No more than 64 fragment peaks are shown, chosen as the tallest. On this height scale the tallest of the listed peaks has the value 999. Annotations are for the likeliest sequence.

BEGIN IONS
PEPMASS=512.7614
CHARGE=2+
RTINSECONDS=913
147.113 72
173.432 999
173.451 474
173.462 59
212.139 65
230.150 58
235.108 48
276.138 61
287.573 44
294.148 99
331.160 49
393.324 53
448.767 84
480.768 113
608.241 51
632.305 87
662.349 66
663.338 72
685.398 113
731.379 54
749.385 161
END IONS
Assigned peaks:
147.113 y1
212.139 b2-CH4SO
230.150 y2-CH4SO
276.138 b2
294.148 y2
632.305 b5
731.379 b6
749.385 y6
Putative peptide: M[+15.9949]KENIVM[+15.9949]K 0.99
Modified residues: oxidation on M1 and oxidation on M7
Chemical formula: C42H77N11O14S2
Precursor error: -1.0 ppm
Share of listed intensity explained: 23%
Backbone bonds with an ion: 4 of 7
Protein: Protein-arginine kinase (mcsB, Q18CB0)
Organism: Clostridioides difficile

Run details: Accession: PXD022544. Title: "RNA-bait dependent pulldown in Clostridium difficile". Sampled organism(s): Clostridioides difficile 630. The sample: strain: 630; material: cell lysate; extract: RNA-bait pull-down eluate (streptavidin beads). The digest was prepared with trypsin. Instrument used: Orbitrap Fusion. Fragmentation used: HCD.